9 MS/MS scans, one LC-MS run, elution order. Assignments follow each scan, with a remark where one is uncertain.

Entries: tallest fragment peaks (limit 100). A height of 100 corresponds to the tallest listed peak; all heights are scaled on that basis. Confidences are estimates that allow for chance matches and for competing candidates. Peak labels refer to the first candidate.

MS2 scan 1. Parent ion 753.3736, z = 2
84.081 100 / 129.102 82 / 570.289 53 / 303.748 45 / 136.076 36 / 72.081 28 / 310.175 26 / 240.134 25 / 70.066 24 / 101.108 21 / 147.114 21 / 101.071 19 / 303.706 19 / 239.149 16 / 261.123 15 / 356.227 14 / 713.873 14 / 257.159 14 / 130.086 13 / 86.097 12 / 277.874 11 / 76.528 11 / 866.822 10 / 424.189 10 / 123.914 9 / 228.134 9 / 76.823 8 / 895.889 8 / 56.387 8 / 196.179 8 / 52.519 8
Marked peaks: 84.08 imm K-NH3 | 129.10 y1-H2O | 570.29 y4 | 136.08 imm Y | 72.08 imm V | 310.18 y2 | 240.13 b2-NH3 | 70.07 imm P | 101.11 a1 | 147.11 y1 | 101.07 imm Q | 239.15 b2-H2O | 261.12 PY internal | 356.23 b3 | 257.16 b2 | 130.09 y1-NH3 | 228.13 QV internal
ID: KQVYDVSDPYYK via the M+1 peak, 90%
Molecular formula: C70H101N15O22
Protein match: Glutamine-binding protein/glutamine transport system permease (glnPH2, A0A3F3H406)
Order not shown by the fragments: K1-Q2, Y4-D8, P9-Y10

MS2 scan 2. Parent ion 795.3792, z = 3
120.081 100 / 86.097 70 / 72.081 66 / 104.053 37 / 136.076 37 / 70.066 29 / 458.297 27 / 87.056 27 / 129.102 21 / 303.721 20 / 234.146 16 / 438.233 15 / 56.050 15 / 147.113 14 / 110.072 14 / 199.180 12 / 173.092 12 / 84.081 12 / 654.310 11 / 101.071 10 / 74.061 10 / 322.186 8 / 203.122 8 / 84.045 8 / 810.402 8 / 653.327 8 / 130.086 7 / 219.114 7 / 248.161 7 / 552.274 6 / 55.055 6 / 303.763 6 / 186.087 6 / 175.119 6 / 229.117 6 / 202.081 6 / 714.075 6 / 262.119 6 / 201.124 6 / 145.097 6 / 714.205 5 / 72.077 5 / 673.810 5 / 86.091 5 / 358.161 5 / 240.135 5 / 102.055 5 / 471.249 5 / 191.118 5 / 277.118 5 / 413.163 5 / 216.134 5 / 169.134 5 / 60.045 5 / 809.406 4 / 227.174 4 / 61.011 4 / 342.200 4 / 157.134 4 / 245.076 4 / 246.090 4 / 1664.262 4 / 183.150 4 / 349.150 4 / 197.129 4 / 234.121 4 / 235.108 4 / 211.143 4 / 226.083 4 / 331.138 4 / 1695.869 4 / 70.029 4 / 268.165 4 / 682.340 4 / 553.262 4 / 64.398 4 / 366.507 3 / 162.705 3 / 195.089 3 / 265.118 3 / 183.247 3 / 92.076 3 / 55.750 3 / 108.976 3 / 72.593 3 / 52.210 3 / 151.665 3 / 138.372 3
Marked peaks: 120.08 imm F | 86.10 imm L/I | 72.08 imm V | 104.05 imm M | 87.06 imm N | 129.10 y1-H2O | 234.15 y2 | 438.23 y4 | 147.11 y1 | 110.07 imm H | 173.09 TA internal | 84.08 imm K-NH3 | 654.31 y6 | 74.06 y1++ | 322.19 b3 | 84.05 imm E-H2O | 810.40 y8 | 130.09 y1-NH3 | 186.09 AN internal | 229.12 VE internal | 202.08 SN internal | 262.12 NF internal | 201.12 VT internal | 145.10 TA-CO internal | 673.81 b13++ | 102.06 imm E | 216.13 y2-H2O | 60.05 imm S | 157.13 a2 | 246.09 NM internal | 349.15 NFS internal | 234.12 NF-CO internal | 235.11 FS internal | 331.14 NFS-H2O internal | 682.34 b7 | 553.26 y5 | 195.09 HG internal
ID: ALHGTTTANFSNMVEGVTN[+0.9840]GFSK, 75%

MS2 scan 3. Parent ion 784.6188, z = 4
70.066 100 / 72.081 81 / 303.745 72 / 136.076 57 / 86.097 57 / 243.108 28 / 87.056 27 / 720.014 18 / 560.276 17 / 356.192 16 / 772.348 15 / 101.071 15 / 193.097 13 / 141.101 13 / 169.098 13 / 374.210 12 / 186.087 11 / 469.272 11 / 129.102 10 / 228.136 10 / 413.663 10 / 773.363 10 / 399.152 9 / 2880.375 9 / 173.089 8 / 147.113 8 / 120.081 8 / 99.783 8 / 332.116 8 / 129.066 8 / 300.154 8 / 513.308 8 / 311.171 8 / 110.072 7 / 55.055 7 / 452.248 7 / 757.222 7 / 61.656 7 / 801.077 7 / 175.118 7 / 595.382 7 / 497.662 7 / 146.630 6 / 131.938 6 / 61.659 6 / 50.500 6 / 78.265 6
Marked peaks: 70.07 imm P | 72.08 imm V | 136.08 imm Y | 86.10 imm L/I | 243.11 b3 | 87.06 imm N | 560.28 y6 | 356.19 b4 | 772.35 y8 | 101.07 a2 | 141.10 PA-CO internal | 169.10 PA internal | 374.21 y4 | 186.09 AN internal | 469.27 b5 | 399.15 PDGE internal | 129.07 b2 | 300.15 AEV internal | 110.07 imm H | 452.25 b5-NH3 | 175.12 y1
ID: GANILAEVVGYGASSDAYHMTSPAPDGEGAAR via the M+1 peak, 90%
Molecular formula: C133H204N38O48S
Order not shown by the fragments: G1-A2, A6-A24, P25-D26, G27-E28, G29-A31

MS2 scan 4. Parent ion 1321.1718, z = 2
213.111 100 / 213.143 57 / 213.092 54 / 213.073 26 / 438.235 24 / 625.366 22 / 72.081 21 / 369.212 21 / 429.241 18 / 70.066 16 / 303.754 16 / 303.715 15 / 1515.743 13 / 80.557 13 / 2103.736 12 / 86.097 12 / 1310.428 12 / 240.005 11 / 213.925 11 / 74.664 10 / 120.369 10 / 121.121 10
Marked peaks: 438.24 b5-H2O | 625.37 y6 | 72.08 imm V | 369.21 b4 | 429.24 y4 | 70.07 imm P | 86.10 imm L/I
ID: TPVASIYYDGGLGDVEYLTPVGPQK via the M+2 peak, 60%

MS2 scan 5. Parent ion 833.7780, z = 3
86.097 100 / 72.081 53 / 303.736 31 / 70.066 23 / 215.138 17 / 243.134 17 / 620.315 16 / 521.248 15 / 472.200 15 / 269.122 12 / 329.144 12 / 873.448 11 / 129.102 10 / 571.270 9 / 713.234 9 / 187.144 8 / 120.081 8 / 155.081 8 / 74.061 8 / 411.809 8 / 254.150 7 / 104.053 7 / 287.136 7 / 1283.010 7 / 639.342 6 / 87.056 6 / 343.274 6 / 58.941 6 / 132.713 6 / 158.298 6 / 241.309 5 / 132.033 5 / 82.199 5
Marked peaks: 86.10 imm L/I | 72.08 imm V | 70.07 imm P | 215.14 a2 | 243.13 b2 | 620.32 y6 | 521.25 y5 | 472.20 b4 | 269.12 NPG internal | 329.14 NDV internal | 873.45 y9 | 571.27 b5 | 155.08 PG internal | 74.06 imm T | 254.15 PGV internal | 104.05 imm M | 287.14 GGAT internal | 87.06 imm N
ID: IENDVIASVVGGATIANPGVVGMASR via the M+2 peak, 60%

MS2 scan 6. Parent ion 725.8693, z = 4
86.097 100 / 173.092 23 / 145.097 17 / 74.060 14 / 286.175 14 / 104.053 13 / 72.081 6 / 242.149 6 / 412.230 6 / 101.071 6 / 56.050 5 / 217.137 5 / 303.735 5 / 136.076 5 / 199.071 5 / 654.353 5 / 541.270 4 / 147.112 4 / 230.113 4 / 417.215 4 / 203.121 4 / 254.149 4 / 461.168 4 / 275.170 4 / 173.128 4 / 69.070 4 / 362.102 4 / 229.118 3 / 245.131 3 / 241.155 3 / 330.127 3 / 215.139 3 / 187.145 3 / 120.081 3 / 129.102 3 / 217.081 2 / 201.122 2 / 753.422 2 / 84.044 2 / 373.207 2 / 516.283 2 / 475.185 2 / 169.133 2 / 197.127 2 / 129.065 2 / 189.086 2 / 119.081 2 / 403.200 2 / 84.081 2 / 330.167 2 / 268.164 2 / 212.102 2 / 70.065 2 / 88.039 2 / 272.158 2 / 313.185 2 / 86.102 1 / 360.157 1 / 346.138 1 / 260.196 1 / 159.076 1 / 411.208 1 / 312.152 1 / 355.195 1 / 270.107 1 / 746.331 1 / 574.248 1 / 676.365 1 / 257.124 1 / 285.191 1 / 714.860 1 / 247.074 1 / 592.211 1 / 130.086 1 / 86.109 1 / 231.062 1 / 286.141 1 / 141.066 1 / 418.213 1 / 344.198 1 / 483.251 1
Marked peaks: 86.10 imm L/I | 173.09 b2 | 145.10 a2 | 74.06 y1++ | 286.18 b3 | 104.05 imm M | 72.08 imm V | 242.15 QL internal | 412.23 y4 | 101.07 imm Q | 217.14 IM-CO internal | 199.07 DT-H2O internal | 654.35 y6 | 541.27 y5 | 147.11 y1 | 230.11 TQ internal | 417.22 b4 | 254.15 GTI-H2O internal | 461.17 MVDD internal | 275.17 y3 | 362.10 DDM internal | 229.12 ID internal | 245.13 IM internal | 330.13 VDD internal | 215.14 TI internal | 187.15 TI-CO internal | 129.10 y1-H2O | 217.08 DT internal | 201.12 y2-NH3 | 753.42 y7 | 84.04 imm E-H2O | 373.21 GTIT internal | 516.28 b5 | 475.19 DDMI internal | 197.13 TI-H2O internal | 129.07 AG internal | 189.09 DT-CO internal | 84.08 imm K-NH3 | 330.17 IDT internal | 268.16 b3-H2O | 212.10 TQ-H2O internal | 88.04 imm D | 272.16 GTI internal | 313.19 AQL internal | 360.16 DMI internal | 159.08 GT internal | 312.15 IDT-H2O internal | 746.33 b7 | 676.37 y13++ | 257.12 QGA internal | 247.07 DM internal | 130.09 y1-NH3 | 231.06 DD internal | 141.07 GT-H2O internal | 344.20 IMV internal
ID: TAIMVDDMIDTAGTITQGAQLVLEHGAK via the M+1 peak, 90%
Molecular formula: C123H207N33O43S2
Protein match: Ribose-phosphate pyrophosphokinase (prsA, A0A3F3HGJ3)
Order not shown by the fragments: T1-A2, M8-I15, T16-L21, G26-A27

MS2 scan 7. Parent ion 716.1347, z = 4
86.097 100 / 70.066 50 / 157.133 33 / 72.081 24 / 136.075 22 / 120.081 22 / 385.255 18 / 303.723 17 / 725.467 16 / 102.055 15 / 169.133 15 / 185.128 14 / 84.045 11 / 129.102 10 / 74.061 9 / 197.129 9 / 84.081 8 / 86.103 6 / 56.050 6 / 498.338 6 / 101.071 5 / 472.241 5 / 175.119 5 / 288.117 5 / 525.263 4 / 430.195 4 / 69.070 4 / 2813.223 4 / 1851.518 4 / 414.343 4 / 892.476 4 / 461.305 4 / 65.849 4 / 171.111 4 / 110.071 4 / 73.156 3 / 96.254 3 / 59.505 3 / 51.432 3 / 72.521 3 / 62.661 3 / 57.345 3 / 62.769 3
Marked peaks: 86.10 imm L/I | 70.07 imm P | 157.13 a2 | 72.08 imm V | 136.08 imm Y | 120.08 imm F | 385.26 y3 | 725.47 y7 | 102.06 imm E | 169.13 PV-CO internal | 185.13 b2 | 84.05 imm E-H2O | 74.06 imm T | 197.13 PV internal | 498.34 y4 | 101.07 imm Q | 472.24 b5 | 175.12 y1 | 288.12 SEA internal | 525.26 b6-H2O | 171.11 GI internal
ID: AISEAAIEAIEGGQTSFYTPVGGILPLR via the M+1 peak, 90%
Molecular formula: C129H206N32O41
Order not shown by the fragments: A1-I2, S3-A5, A6-V21, G22-I24, P26-L27

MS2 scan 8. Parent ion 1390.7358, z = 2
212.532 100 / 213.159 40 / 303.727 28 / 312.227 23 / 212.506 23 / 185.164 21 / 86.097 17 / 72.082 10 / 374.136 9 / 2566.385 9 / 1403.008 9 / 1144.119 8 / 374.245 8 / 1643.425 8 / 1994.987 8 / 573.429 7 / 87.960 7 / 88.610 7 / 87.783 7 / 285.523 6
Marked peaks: 213.16 b2 | 312.23 b3 | 185.16 a2 | 86.10 imm L/I | 72.08 imm V | 374.25 y3
ID: LVVLDDDLVDPDTEIPLTEALEINK via the M+1 peak, 60%

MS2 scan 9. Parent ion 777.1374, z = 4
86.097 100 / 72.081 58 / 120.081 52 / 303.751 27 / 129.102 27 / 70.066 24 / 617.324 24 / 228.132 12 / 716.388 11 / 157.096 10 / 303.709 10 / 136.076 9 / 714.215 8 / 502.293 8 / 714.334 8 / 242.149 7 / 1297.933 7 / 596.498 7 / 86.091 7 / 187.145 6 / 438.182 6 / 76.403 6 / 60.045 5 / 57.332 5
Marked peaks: 86.10 imm L/I | 72.08 imm V | 120.08 imm F | 129.10 a2 | 70.07 imm P | 617.32 y5 | 228.13 b3 | 716.39 y6 | 157.10 b2 | 502.29 y4 | 242.15 GAL internal | 60.05 imm S
ID: GVAFGALFPDSPDTMHQVGEFALVDDLVR via the M+2 peak, 60%

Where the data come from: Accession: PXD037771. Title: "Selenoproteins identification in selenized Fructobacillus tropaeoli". Organism: Fructobacillus tropaeoli. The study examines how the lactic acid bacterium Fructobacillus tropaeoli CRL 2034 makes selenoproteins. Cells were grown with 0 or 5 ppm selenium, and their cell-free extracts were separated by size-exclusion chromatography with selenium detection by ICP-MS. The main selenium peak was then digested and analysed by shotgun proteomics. Recorded for this sample: strain: CRL 2034; material: cell-free extract; medium: MRSf; time: 24 h growth; extract: size-exclusion chromatography selenium peak fraction, trypsin digest. The peptides come from proteins digested with trypsin. Fragment spectra were generated by HCD and measured on Q Exactive HF.